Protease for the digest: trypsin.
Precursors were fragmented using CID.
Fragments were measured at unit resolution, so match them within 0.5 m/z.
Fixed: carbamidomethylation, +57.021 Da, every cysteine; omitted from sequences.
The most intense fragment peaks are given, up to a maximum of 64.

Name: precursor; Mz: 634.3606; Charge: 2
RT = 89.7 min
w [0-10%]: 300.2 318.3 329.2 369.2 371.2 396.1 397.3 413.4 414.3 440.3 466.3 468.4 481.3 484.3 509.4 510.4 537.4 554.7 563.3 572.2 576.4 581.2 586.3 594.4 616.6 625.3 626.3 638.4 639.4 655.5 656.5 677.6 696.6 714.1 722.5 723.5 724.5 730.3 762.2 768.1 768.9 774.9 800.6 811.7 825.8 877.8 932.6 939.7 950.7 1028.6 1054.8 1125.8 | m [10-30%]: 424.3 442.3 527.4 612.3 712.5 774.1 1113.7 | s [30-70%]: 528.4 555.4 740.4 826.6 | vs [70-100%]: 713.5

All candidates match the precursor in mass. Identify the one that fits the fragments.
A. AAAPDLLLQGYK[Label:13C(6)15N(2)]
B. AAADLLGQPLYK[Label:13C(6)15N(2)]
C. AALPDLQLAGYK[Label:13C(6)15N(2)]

B - AAADLLGQPLYK[Label:13C(6)15N(2)]. b and y ions with a match: 8 for A, 18 for B and 8 for C.

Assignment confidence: 0.99
Marked peaks: 300.2 is y2-H2O, 318.3 is y2, 329.2 is b4, 424.3 is b5-H2O, 442.3 is b5, 510.4 is y4-H2O, 528.4 is y4, 537.4 is b6-H2O, 555.4 is b6, 594.4 is b7-H2O, 612.3 is b7, 625.3 is p-H2O++, 639.4 is y5-NH3, 656.5 is y5, 712.5 is a8, 713.5 is y6, 722.5 is b8-H2O, 740.4 is b8, 826.6 is y7, 939.7 is y8, 950.7 is b10, 1054.8 is y9, 1113.7 is b11